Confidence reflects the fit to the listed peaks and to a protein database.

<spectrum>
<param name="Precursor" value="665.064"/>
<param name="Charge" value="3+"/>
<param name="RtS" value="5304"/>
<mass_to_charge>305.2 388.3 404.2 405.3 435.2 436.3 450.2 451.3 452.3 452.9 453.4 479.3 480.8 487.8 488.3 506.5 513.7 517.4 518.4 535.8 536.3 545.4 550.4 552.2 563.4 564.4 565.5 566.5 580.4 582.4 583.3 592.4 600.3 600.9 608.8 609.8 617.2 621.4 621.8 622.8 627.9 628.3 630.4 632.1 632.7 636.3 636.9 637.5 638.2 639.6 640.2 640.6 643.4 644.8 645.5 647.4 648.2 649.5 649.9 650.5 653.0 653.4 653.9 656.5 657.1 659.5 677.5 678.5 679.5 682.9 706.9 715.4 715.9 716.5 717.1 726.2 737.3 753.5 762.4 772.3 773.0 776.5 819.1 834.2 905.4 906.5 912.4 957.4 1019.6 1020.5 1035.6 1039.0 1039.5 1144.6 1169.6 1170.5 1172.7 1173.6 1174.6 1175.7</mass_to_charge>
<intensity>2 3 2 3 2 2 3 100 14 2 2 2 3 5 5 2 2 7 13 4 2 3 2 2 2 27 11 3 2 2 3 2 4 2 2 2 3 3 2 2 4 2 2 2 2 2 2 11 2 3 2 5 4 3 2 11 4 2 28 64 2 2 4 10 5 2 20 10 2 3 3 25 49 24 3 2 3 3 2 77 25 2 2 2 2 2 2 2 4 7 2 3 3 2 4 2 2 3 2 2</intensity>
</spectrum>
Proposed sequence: (+304.21)-SGLDDINPTVLLK(+304.21)
Est. probability: 99%
Chemical formula: C77[13C]14H155N17[15N]4O27
Theoretical neutral mass: 1992.1752 Da
Share of listed intensity explained: 46%
Protein: Prostaglandin G/H synthase 2 (PTGS2, P35354)
Location: 586-598
Organism: Homo sapiens
Measured neutral mass: 1992.170 Da
Residues whose order the peaks leave open: S1-G2, L3-I6, P8-L11
Identified fragments: y1 (451.3); y1 iso1 (452.3); y6++ (487.8); y2 (564.4); y2 iso1 (565.5); b10-H2O++ or y9-H2O++ (649.9); y3 or b4 (677.5); b11++ (715.4); b12++ (772.3); y11++ (773.0); b6 (905.4); b7 (1019.6)

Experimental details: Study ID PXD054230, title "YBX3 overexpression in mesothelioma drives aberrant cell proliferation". Sample origin: Homo sapiens. Sample conditions: material: cultured cells; mixed conditions: mesothelioma patient-derived cell lines 7T, 8T, 13T and healthy primary control cells. The digestion used trypsin. Fragmentation: CID; instrument: Orbitrap Fusion Lumos. Fragment masses are of low resolution, good to about 0.5 m/z.